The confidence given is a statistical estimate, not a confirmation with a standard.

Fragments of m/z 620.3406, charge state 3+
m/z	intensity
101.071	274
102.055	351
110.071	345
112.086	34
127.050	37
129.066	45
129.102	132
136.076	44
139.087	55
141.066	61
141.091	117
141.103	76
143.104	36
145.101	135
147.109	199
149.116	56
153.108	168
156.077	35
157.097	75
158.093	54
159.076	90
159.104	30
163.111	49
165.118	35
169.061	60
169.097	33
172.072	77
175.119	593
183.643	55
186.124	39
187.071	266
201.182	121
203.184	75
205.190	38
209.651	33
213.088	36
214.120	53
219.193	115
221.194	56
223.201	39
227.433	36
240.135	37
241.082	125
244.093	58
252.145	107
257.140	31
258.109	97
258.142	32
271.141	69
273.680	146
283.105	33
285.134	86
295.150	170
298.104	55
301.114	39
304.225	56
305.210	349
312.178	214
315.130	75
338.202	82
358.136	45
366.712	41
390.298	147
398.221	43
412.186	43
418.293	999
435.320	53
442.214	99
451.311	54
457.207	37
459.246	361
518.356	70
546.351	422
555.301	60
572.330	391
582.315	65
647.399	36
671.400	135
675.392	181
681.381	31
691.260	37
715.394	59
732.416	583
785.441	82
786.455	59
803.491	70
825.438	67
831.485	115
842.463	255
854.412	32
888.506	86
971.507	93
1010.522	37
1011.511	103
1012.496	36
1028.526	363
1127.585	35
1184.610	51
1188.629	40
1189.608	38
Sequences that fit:
1. (+304.21)-IQEGVGEGNVLFHR (prob. 99%)
Mods: an iTRAQ 8-plex tag on the N-terminus
Molecular formula: C75[13C]7H131N24[15N]O24
Theoretical neutral mass: 1858.0004 Da
Error: -0.2 ppm
Explained intensity: 74%
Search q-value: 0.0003
Peak annotations:
m/z 175.119: y1 +R
m/z 312.178: y2 +H
m/z 459.246: y3 +F
m/z 572.330: y4 +L
m/z 671.400: y5 +V
m/z 785.441: y6 +N
m/z 842.463: y7 +G
m/z 971.507: y8 +E
m/z 1028.526: y9 +G
m/z 1127.585: y10 +V
m/z 1184.610: y11 +G
m/z 418.293: b1 +(+304.21)-I
m/z 546.351: b2 +Q
m/z 675.392: b3 +E
m/z 732.416: b4 +G
m/z 831.485: b5 +V
m/z 888.506: b6 +G
m/z 1188.629: b9 +EGN
m/z 158.093: y1-NH3
m/z 295.150: y2-NH3
m/z 442.214: y3-NH3
m/z 555.301: y4-NH3
m/z 825.438: y7-NH3
m/z 1010.522: y9-H2O
m/z 1011.511: y9-NH3
m/z 715.394: b4-NH3
m/z 390.298: a1
m/z 518.356: a2
m/z 647.399: a3
m/z 803.491: a5
m/z 129.102: internal-GV-CO
m/z 157.097: internal-GV
m/z 159.076: internal-EG-CO
m/z 169.061: internal-EG-H2O
m/z 172.072: internal-GN
m/z 186.124: internal-NV-CO
m/z 187.071: internal-EG
m/z 214.120: internal-NV
m/z 244.093: internal-GEG
m/z 257.140: internal-FH-CO
m/z 258.109: internal-QE
m/z 271.141: internal-GNV
m/z 283.105: internal-EGN-H2O
m/z 285.134: internal-FH
m/z 301.114: internal-EGN
m/z 315.130: internal-QEG
m/z 358.136: internal-GEGN
m/z 398.221: internal-LFH
m/z 101.071: imm(Q)
m/z 102.055: imm(E)
m/z 110.071: imm(H)
m/z 112.086: imm(R-NH3)
m/z 305.210: cleaved tag

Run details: This sample is of Capra hircus origin. The sample: strain: Anhui white goat; material: ovary; itraq mix: prepubertal and pubertal ovaries. The protease here was trypsin. Instrument for these spectra: Q Exactive HF.